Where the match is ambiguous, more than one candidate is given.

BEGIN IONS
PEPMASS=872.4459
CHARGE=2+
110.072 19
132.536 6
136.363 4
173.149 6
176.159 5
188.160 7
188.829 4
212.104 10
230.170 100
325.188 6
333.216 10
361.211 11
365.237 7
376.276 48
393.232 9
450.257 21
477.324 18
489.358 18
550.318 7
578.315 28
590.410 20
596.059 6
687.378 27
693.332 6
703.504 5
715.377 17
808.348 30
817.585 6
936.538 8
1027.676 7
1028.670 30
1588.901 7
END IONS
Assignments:
y1 +K(+229.16) 376.276
y2 +T 477.324
y6 936.538
b1 +(+229.16)-M 361.211
b4 +TAC(+57.02) 693.332
b5 +D 808.348
a1 333.216
whole tag 230.170
Candidate: (+229.16)-MTAC(+57.02)DLC(+57.02)SVTK(+229.16) 99%
Theoretical neutral mass: 1742.8771 Da
Explained intensity: 45%
Protein's organism: Homo sapiens
Measured neutral mass: 1742.877 Da
Order not fixed by the main ion series: T2-C4, L6-V9

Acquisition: Biological source: Homo sapiens. Sample conditions: material: lysate mix of HEK293, K-562, HepG2 cells and placenta; method: kinobeads pull-down, TMT labelled. The peptides come from proteins digested with trypsin.